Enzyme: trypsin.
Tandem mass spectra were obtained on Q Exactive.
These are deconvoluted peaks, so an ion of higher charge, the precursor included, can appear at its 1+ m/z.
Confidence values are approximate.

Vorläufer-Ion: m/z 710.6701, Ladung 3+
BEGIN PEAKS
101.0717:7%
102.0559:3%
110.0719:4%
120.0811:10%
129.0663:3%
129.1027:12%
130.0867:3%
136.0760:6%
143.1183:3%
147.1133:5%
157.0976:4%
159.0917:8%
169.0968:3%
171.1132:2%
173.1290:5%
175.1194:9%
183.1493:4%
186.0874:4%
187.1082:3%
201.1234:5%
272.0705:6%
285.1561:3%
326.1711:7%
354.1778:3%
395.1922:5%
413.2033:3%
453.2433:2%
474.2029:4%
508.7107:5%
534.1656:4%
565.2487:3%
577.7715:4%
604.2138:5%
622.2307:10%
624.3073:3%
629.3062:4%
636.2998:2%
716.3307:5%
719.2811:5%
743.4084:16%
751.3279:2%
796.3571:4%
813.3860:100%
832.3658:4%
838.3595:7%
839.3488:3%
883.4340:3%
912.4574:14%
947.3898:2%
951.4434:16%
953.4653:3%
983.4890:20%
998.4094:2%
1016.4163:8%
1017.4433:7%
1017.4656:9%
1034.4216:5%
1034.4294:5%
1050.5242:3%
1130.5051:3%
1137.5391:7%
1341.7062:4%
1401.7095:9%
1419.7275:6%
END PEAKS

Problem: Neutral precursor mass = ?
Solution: 2128.988 Da, which is the difference m/z − 1.00728 multiplied by 3.

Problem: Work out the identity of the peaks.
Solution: 175.1194 = y1+ +R, 629.3062 = y5+, 716.3307 = y6+ +S, 813.3860 = y7+ +P, 912.4574 = y8+ +V, 983.4890 = y9+ +A, 622.2307 = b5+, 719.2811 = b6+ +P, 832.3658 = b7+ +I, 947.3898 = b8+ +D, 1034.4216 = b9+ +S, 796.3571 = y7-NH3+, 272.0705 = b2-NH3+, 534.1656 = b4-NH3+, 604.2138 = b5-H2O+, 1016.4163 = b9-H2O+, 101.0717 = a1+, 143.1183 = int. AV-CO, 169.0968 = int. AP, 171.1132 = int. AV, 173.1290 = int. SI-CO, 201.1234 = int. SI, 326.1711 = int. PID, 413.2033 = int. PIDS, 102.0559 = E immonium, 110.0719 = H immonium, 120.0811 = F immonium

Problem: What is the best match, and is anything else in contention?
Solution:
- QC(cam)FDAPIDSIAVPSSETHR (prob. 0.99)

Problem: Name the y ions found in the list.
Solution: y1, y5, y6, y7, y8 and y9.